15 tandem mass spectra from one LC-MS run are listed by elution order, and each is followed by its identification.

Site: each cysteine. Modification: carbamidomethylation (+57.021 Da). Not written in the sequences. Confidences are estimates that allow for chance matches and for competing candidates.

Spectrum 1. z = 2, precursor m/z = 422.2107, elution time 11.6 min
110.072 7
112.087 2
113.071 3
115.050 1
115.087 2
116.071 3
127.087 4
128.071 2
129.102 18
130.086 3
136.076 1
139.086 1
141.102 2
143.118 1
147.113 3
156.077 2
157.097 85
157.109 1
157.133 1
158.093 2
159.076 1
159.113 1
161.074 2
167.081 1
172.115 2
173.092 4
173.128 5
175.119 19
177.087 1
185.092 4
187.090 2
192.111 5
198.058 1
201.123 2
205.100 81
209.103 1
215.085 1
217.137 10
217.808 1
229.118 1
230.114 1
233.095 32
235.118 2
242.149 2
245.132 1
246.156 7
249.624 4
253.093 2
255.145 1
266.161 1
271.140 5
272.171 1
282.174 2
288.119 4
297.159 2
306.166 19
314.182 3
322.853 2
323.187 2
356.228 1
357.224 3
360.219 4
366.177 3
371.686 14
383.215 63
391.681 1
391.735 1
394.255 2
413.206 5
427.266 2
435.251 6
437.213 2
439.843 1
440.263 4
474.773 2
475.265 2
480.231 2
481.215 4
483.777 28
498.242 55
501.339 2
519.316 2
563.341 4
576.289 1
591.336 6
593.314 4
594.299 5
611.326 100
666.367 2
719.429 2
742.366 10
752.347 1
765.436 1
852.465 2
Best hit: TMIDHAR
How sure: secure
Molecular formula: C34H58N12O11S
Monoisotopic mass: 842.4069 Da
Bond coverage: 6 of 6
Species: Phaffia rhodozyma
Observed mass: 842.407 Da
Marked peaks: imm H 110.07 | imm R-NH3 112.09 | y1-H2O 157.11 | y1-NH3 158.09 | y1 175.12 | int(ID-CO) 201.12 | a2 205.10 | int(HA) 209.10 | b2-H2O 215.09 | int(MI-CO) 217.14 | int(ID) 229.12 | b2 233.10 | int(MI) 245.13 | y2 246.16 | y4²⁺ 249.62 | int(DH) 253.09 | y5-H2O²⁺ 297.16 | y5²⁺ 306.17 | int(IDH) 366.18 | y6²⁺ 371.69 | y3 383.22 | p-H2O²⁺ 413.21 | int(IDHA) 437.21 | y4-H2O 480.23 | y4-NH3 481.22 | y4 498.24 | y5-H2O 593.31 | y5-NH3 594.30 | y5 611.33 | y6 742.37

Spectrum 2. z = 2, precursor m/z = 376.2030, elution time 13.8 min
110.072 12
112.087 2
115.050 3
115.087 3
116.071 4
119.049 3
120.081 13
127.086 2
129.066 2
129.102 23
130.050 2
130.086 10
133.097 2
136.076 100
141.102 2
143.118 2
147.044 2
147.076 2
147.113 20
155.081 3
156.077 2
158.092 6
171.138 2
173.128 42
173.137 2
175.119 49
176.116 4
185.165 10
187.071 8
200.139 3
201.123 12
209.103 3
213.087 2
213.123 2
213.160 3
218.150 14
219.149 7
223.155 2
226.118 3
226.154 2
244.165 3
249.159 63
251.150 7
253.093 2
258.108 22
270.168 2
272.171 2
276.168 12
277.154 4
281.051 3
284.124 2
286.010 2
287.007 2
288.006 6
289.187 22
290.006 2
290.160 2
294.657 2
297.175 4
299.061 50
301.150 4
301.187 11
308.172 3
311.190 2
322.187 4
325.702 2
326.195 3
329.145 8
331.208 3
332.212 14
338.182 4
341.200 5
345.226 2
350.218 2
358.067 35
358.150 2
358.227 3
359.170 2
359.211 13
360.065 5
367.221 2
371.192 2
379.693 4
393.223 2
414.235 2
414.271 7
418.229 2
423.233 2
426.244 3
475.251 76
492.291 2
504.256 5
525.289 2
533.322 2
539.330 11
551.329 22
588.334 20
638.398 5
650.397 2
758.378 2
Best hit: YIGEAAK
How sure: secure
Molecular formula: C34H54N8O11
Monoisotopic mass: 750.3912 Da
Bond coverage: 6 of 6
Species: Phaffia rhodozyma
Observed mass: 750.391 Da
Marked peaks: y1-H2O 129.10 | y1-NH3 130.09 | imm Y 136.08 | y1 147.11 | y2-H2O 200.14 | y2-NH3 201.12 | y2 218.15 | a2 249.16 | int(GEA) 258.11 | b2 277.15 | y3 289.19 | int(GEAA) 329.15 | int(IGEA) 371.19 | y4 418.23 | y5 475.25 | y6 588.33

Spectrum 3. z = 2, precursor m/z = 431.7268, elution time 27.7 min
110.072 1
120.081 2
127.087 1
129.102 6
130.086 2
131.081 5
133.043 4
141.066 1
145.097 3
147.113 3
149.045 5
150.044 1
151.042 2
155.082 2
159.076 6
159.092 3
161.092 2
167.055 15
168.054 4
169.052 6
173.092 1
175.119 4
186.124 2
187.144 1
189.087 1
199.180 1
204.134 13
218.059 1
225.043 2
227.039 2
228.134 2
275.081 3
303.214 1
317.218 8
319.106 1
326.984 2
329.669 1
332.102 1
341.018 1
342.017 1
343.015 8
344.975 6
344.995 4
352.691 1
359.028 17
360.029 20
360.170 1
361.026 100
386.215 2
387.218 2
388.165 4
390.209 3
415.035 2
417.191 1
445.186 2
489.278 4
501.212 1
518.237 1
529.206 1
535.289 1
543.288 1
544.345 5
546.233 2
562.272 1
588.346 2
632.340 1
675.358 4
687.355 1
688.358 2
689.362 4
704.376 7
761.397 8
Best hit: TGCNILGK
How sure: secure
Molecular formula: C35H63N11O12S
Monoisotopic mass: 861.4378 Da
Bond coverage: 6 of 7
Species: Phaffia rhodozyma
Observed mass: 861.439 Da
Marked peaks: y1-H2O 129.10 | y1-NH3 130.09 | a2 131.08 | imm C(cam) 133.04 | b2-H2O 141.07 | y1 147.11 | b2 159.08 | y2-H2O 186.12 | y2 204.13 | y3 317.22 | b3 319.11 | y6²⁺ 352.69 | a5 518.24 | b5-NH3 529.21 | y5 544.35 | b5 546.23 | y6-NH3 687.36 | y6 704.38 | y7 761.40

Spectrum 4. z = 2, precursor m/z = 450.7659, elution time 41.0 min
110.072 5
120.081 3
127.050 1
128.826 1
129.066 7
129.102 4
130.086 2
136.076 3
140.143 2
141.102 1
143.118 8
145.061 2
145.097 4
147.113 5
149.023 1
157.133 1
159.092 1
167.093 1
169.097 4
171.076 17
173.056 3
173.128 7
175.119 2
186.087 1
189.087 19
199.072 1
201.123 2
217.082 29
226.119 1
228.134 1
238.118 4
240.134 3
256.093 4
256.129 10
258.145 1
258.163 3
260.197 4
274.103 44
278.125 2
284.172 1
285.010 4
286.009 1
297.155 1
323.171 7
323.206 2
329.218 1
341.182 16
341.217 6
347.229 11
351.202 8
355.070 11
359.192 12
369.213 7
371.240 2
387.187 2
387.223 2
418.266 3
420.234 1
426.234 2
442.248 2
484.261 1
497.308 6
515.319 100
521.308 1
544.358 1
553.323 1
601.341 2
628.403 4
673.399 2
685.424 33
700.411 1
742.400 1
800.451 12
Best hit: SLVNAGLAR
How sure: probable
Molecular formula: C38H69N13O12
Monoisotopic mass: 899.5189 Da
Bond coverage: 3 of 8
Species: Phaffia rhodozyma
Observed mass: 899.517 Da
Marked peaks: a2 173.13 | y1 175.12 | b2 201.12 | p-NH3²⁺ 442.25 | y6 601.34 | y7 700.41
Likely co-fragmented peptide: TDGIPASLK, charge 2, m/z 451.25; its peaks: y1 147.11 | b2 217.08 | y2 260.20 | b3 274.10 | y3 347.23 | b4 387.19 | y4 418.27 | y5 515.32 | y6 628.40 | y7 685.42 | y8 800.45

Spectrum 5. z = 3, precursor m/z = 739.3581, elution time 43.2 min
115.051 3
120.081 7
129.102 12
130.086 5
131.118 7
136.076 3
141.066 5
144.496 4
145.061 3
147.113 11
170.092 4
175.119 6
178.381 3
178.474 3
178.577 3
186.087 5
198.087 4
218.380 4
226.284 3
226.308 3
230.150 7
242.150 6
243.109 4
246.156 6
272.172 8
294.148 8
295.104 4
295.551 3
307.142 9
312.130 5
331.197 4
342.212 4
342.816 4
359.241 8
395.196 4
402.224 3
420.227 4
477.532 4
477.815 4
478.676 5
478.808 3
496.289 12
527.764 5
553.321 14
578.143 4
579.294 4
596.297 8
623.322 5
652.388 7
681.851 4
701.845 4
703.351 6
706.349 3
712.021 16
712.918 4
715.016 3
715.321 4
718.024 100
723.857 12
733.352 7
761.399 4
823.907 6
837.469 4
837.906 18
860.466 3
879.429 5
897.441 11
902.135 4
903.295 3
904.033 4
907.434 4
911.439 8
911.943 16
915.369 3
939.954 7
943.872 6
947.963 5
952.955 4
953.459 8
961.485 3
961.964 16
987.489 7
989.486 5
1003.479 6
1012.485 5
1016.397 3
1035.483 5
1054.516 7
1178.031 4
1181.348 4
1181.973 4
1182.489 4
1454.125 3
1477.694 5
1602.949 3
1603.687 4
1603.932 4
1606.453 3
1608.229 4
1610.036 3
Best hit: RGQVYSSEQRPGTPMFTM[+15.9949]K
How sure: probable
Molecular formula: C94H150N28O30S2
Monoisotopic mass: 2215.0514 Da
Bond coverage: 8 of 18
Species: Phaffia rhodozyma
Observed mass: 2215.052 Da
Marked peaks: imm F 120.08 | y1-H2O 129.10 | y1-NH3 130.09 | imm Y 136.08 | y1 147.11 | y2-CH4SO 230.15 | y2 294.15 | y3-CH4SO 331.20 | y3 395.20 | b10²⁺ 596.30 | p-CH4SO³⁺ 718.02 | b13²⁺ 723.86 | p-H2O³⁺ 733.35 | b15²⁺ 837.91 | a8 879.43 | b8 907.43 | b16²⁺ 911.44 | b16²⁺ isotope 911.94 | b17-H2O²⁺ 952.96 | b17-NH3²⁺ 953.46 | y9-CH4SO 961.49 | b17²⁺ 961.96 | b9 1035.48

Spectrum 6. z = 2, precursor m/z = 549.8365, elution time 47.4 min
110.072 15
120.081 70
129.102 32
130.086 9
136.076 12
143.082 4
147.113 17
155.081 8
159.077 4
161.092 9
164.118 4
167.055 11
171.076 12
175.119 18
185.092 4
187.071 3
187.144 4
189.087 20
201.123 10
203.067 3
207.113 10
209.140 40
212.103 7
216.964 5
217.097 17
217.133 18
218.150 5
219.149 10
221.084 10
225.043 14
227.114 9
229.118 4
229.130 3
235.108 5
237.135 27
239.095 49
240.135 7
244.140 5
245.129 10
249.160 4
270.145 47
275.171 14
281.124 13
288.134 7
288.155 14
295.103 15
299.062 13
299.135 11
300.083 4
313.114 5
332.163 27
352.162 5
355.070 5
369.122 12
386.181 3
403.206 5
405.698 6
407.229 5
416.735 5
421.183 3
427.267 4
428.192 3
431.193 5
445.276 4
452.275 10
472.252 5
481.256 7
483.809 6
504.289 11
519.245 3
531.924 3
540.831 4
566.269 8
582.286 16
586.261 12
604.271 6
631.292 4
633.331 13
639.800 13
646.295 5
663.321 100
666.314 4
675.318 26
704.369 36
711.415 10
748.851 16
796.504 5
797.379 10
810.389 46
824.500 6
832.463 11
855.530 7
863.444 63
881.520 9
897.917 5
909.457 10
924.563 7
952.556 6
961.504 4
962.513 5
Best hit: SRPSLLGIGAK
How sure: probable
Molecular formula: C48H87N15O14
Monoisotopic mass: 1097.6557 Da
Bond coverage: 6 of 10
Species: Phaffia rhodozyma
Observed mass: 1097.658 Da
Marked peaks: y1-H2O 129.10 | y1-NH3 130.09 | y1 147.11 | y2-NH3 201.12 | y2 218.15 | b2-NH3 227.11 | b2 244.14 | y3 275.17 | y5 445.28 | p-H2O²⁺ 540.83 | b7 711.42 | a8 796.50 | b8 824.50 | y9 855.53 | b9 881.52 | a10 924.56 | b10 952.56

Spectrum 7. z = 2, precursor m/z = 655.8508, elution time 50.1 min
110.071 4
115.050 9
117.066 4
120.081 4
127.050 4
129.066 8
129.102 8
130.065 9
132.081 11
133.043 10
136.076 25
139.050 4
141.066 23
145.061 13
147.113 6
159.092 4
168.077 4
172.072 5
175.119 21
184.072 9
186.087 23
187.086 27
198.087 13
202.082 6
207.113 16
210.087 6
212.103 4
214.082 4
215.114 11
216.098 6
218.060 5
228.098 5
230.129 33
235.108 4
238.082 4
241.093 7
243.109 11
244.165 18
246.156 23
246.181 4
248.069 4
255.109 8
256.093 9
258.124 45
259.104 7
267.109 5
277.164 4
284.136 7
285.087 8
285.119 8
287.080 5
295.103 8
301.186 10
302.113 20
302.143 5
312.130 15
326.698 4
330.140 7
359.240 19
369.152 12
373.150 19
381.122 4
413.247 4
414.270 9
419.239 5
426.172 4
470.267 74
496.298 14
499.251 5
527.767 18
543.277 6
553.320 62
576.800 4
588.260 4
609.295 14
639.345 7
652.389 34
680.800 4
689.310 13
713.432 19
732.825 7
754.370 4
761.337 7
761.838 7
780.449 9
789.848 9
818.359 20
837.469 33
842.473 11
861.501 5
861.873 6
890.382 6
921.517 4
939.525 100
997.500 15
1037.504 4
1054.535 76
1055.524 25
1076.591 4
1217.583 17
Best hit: SFSQNSTTLVVK
How sure: probable
Molecular formula: C57H95N15O20
Monoisotopic mass: 1309.6878 Da
Bond coverage: 4 of 11
Species: Phaffia rhodozyma
Observed mass: 1309.687 Da
Marked peaks: imm F 120.08 | y1-H2O 129.10 | y1 147.11 | a2 207.11 | b2 235.11 | y2 246.18 | y8 861.50 | y10 1076.59
Likely co-fragmented peptide: GGAGSGGGSCYGCGQVGHLAR, charge 3, m/z 655.62; its peaks: b2 115.05 | y1 175.12 | b3 186.09 | b4 243.11 | y2 246.16 | b5 330.14 | y3 359.24 | y4 496.30 | y5 553.32 | y6 652.39 | y7 780.45 | y8 837.47 | y9 997.50 | y11 1217.58

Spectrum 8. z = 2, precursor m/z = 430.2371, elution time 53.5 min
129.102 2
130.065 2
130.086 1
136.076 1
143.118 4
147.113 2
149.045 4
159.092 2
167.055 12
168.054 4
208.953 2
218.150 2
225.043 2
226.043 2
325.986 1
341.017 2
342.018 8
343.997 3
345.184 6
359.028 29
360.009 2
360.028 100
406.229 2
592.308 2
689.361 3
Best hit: GLPWSTAK
How sure: probable
Molecular formula: C40H62N10O11
Monoisotopic mass: 858.4600 Da
Bond coverage: 5 of 7
Species: Phaffia rhodozyma
Observed mass: 858.460 Da
Marked peaks: y1-H2O 129.10 | y1-NH3 130.09 | a2 143.12 | y1 147.11 | imm W 159.09 | y2 218.15 | y6²⁺ 345.18 | y4 406.23 | y5 592.31 | y6 689.36

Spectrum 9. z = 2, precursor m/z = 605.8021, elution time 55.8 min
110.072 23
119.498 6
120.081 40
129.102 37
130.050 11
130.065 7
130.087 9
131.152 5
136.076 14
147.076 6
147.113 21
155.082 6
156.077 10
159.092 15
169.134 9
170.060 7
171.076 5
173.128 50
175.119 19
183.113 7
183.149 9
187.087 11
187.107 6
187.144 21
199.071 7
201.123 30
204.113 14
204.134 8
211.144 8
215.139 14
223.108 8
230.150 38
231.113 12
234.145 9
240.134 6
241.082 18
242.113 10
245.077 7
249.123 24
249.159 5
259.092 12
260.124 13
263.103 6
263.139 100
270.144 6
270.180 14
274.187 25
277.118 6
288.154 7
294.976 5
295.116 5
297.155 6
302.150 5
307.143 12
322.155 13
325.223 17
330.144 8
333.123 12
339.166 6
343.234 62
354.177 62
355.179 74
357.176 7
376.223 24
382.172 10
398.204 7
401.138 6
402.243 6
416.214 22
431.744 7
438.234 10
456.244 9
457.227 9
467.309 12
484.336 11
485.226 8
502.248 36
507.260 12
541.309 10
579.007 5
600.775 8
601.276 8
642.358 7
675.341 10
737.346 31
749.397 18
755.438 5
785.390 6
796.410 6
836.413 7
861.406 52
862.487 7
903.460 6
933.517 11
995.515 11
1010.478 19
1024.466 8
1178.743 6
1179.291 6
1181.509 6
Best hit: SLSSVSFSPDGK
How sure: secure
Molecular formula: C52H83N13O20
Monoisotopic mass: 1209.5877 Da
Bond coverage: 7 of 11
Species: Phaffia rhodozyma
Observed mass: 1209.590 Da
Marked peaks: imm F 120.08 | y1-H2O 129.10 | y1-NH3 130.09 | y1 147.11 | a2 173.13 | b2-H2O 183.11 | y2-NH3 187.11 | b2 201.12 | y2 204.13 | b3-H2O 270.14 | b3 288.15 | b4-H2O 357.18 | y4-H2O 398.20 | y4 416.21 | b5-H2O 456.24 | y7 737.35 | y8 836.41 | y10 1010.48

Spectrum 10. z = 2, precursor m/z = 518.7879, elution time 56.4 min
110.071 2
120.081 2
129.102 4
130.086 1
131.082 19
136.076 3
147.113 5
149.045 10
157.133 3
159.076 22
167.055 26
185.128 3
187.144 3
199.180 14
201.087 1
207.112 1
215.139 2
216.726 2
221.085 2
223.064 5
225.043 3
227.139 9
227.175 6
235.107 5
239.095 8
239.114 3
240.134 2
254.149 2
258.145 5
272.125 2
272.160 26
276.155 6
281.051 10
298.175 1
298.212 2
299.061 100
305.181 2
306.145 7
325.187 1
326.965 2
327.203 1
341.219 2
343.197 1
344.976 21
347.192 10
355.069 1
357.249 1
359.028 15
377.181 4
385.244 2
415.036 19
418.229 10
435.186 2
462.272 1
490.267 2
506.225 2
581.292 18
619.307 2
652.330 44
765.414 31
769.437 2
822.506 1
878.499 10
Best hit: SALLAYAAEK
How sure: secure
Molecular formula: C47H77N11O15
Monoisotopic mass: 1035.5601 Da
Bond coverage: 8 of 9
Species: Phaffia rhodozyma
Observed mass: 1035.561 Da
Marked peaks: y1-H2O 129.10 | y1-NH3 130.09 | a2 131.08 | imm Y 136.08 | y1 147.11 | int(AL-CO) 157.13 | b2 159.08 | int(AL) 185.13 | int(LL-CO) 199.18 | int(AE) 201.09 | int(AY-CO) 207.11 | int(LL) 227.18 | int(AY) 235.11 | b3-H2O 254.15 | y2-H2O 258.15 | int(AAE) 272.13 | b3 272.16 | y2 276.16 | int(ALL) 298.21 | int(AYA) 306.15 | y3 347.19 | a4 357.25 | int(AYAA) 377.18 | b4 385.24 | y4 418.23 | int(YAAE) 435.19 | y5 581.29 | y6 652.33 | y7 765.41 | y8 878.50

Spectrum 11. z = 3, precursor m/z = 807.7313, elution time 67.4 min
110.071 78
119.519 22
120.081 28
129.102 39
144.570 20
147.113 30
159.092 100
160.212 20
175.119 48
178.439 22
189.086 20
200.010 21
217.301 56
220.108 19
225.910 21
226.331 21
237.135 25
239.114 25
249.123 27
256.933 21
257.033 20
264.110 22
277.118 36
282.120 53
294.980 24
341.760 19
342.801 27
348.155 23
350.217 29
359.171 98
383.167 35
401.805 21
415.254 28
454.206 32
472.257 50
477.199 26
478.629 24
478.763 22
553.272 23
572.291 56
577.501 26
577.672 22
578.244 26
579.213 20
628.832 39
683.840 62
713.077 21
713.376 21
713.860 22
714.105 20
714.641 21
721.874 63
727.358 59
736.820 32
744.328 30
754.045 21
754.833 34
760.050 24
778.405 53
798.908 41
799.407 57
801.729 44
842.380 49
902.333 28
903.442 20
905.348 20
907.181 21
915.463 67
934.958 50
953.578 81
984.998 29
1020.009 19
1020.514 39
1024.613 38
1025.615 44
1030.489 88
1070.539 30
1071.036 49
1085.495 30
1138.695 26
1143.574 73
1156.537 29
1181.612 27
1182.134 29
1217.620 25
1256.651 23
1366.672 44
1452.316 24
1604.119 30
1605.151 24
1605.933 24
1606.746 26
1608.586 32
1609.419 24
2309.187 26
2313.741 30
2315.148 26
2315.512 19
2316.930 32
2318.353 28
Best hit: SGHTAVSLNTSPLADKDGGFAYGR
How sure: probable
Molecular formula: C104H161N31O36
Monoisotopic mass: 2420.1721 Da
Bond coverage: 10 of 23
Species: Phaffia rhodozyma
Observed mass: 2420.172 Da
Marked peaks: imm H 110.07 | imm F 120.08 | y1 175.12 | b3-H2O 264.11 | b3 282.12 | b4 383.17 | b5 454.21 | b6 553.27 | y13²⁺ 683.84 | y7 727.36 | p-H2O³⁺ 801.73 | y8 842.38 | y18²⁺ 934.96 | y20²⁺ 1020.01 | y20²⁺ isotope 1020.51 | y21²⁺ 1070.54 | y21²⁺ isotope 1071.04 | y10 1085.50 | y11 1156.54 | y13 1366.67

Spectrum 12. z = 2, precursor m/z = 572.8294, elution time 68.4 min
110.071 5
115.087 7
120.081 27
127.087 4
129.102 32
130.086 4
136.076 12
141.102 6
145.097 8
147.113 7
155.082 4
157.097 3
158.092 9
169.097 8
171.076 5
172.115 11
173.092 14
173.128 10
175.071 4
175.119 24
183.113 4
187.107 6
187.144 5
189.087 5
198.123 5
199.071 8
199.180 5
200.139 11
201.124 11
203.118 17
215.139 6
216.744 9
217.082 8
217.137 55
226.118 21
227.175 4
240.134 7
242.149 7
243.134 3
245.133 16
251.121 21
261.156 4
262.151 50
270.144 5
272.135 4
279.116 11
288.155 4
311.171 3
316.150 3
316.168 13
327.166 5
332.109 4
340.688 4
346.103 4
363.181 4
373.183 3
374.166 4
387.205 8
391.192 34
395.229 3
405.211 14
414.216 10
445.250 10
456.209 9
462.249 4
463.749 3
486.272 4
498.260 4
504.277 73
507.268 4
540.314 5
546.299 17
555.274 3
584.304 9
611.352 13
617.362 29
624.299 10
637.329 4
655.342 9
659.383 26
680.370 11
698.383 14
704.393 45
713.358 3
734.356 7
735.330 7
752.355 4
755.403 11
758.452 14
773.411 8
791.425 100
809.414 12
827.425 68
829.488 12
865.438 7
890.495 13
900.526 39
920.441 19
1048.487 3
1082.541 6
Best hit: MIAAVLTGVNR
How sure: secure
Molecular formula: C49H89N15O14S
Monoisotopic mass: 1143.6434 Da
Bond coverage: 7 of 10
Species: Phaffia rhodozyma
Observed mass: 1143.644 Da
Marked peaks: y1-NH3 158.09 | y1 175.12 | a2 217.14 | b2 245.13 | y2-NH3 272.14 | b3 316.17 | b4 387.21 | y4 445.25 | b5 486.27 | y5 546.30 | y6 659.38 | y7 758.45 | y8 829.49 | y9 900.53

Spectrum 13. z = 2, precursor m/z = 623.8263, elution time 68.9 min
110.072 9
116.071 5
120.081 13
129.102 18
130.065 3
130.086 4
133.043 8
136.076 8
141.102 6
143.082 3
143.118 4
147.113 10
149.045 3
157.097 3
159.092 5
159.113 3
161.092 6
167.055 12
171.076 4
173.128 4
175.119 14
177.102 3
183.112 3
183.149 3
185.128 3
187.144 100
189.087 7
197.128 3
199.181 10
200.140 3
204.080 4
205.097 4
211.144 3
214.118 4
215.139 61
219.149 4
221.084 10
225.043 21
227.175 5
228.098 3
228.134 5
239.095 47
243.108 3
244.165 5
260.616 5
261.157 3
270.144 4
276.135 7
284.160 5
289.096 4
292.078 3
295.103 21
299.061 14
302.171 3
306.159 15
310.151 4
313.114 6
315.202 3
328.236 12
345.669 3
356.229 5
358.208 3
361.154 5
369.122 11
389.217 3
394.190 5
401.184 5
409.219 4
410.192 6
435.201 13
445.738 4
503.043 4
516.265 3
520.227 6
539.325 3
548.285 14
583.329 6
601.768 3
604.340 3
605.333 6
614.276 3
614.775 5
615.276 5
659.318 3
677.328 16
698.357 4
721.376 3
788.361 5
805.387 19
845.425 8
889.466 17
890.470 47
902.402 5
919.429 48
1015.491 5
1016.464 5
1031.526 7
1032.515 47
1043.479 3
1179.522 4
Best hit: TLLNQEIEMR
How sure: secure
Molecular formula: C52H91N15O18S
Monoisotopic mass: 1245.6387 Da
Bond coverage: 8 of 9
Species: Phaffia rhodozyma
Observed mass: 1245.638 Da
Marked peaks: y1 175.12 | a2 187.14 | b2-H2O 197.13 | b2 215.14 | y2 306.16 | y6-H2O²⁺ 394.19 | y3 435.20 | y4 548.29 | y5-H2O 659.32 | y5 677.33 | y6-NH3 788.36 | y6 805.39 | y7-NH3 902.40 | y7 919.43 | y8-NH3 1015.49 | y8 1032.52

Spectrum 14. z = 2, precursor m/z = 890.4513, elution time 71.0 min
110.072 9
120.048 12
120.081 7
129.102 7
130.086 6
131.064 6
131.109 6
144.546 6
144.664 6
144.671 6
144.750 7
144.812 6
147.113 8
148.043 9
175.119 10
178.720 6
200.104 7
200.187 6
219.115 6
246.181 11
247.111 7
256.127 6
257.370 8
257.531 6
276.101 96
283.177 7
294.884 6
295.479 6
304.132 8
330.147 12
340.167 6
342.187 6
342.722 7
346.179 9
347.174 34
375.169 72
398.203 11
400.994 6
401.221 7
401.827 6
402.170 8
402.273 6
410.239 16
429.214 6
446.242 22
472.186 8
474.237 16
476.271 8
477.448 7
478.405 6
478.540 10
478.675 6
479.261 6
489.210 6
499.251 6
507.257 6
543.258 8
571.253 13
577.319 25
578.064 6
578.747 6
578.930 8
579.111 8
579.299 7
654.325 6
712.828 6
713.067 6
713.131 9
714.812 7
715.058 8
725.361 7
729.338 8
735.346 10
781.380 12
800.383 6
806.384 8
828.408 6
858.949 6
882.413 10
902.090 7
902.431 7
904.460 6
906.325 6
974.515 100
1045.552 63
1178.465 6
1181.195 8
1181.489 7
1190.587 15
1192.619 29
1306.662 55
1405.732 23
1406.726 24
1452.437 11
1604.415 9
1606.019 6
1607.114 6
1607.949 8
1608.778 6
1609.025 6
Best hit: AGM[+15.9949]VVNFAPSNVTTEVK
How sure: secure
Molecular formula: C77H126N20O26S
Monoisotopic mass: 1778.8873 Da
Bond coverage: 10 of 16
Observed mass: 1778.888 Da
Marked peaks: imm F 120.08 | y1-H2O 129.10 | y1-NH3 130.09 | y1 147.11 | int(M[+15.9949]V-CO) 219.12 | y2 246.18 | int(M[+15.9949]V) 247.11 | int(APS) 256.13 | b3 276.10 | int(GM[+15.9949]V) 304.13 | int(M[+15.9949]VV) 346.18 | a4 347.17 | b4 375.17 | int(PSNV) 398.20 | b5-CH4SO 410.24 | a5 446.24 | b5 474.24 | y4 476.27 | int(PSNVT) 499.25 | b6-NH3 571.25 | y5 577.32 | b7 735.35 | b8 806.38 | y9 974.52 | y10 1045.55 | y11 1192.62 | y12 1306.66 | y13 1405.73 | y13 isotope 1406.73

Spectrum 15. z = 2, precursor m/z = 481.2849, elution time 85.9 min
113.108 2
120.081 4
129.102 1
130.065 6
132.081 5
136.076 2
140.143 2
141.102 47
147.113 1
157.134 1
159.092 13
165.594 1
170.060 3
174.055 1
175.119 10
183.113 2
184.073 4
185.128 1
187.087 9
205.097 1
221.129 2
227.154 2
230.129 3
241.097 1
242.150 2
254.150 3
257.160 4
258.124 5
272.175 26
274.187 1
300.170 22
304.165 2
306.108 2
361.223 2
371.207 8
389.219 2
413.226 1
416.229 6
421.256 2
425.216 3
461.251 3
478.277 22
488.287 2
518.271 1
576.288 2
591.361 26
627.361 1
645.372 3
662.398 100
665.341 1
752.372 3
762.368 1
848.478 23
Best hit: IWAIGFVR
How sure: secure
Molecular formula: C48H72N12O9
Monoisotopic mass: 960.5545 Da
Bond coverage: 7 of 7
Species: Phaffia rhodozyma
Observed mass: 960.555 Da
Marked peaks: imm F 120.08 | int(AI-CO) 157.13 | imm W 159.09 | y1 175.12 | int(AI) 185.13 | int(GF) 205.10 | int(WA-CO) 230.13 | int(AIG) 242.15 | y2-NH3 257.16 | int(WA) 258.12 | a2 272.18 | y2 274.19 | b2 300.17 | int(GFV) 304.17 | b3 371.21 | int(AIGF) 389.22 | y7-NH3²⁺ 416.23 | y3 421.26 | y4-NH3 461.25 | y4 478.28 | y5 591.36 | y6-NH3 645.37 | y6 662.40 | y7 848.48

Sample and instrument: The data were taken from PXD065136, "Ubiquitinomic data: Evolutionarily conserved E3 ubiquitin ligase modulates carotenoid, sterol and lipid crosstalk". organism=Phaffia rhodozyma. Conditions of this sample: strain: CBS 6938; genotype: wild type; material: cells; time: 12 h culture; extract: K-ε-GG ubiquitin remnant peptide enrichment. The proteins underwent trypsin digestion. Instrument: Q Exactive HF-X (fragmentation by HCD).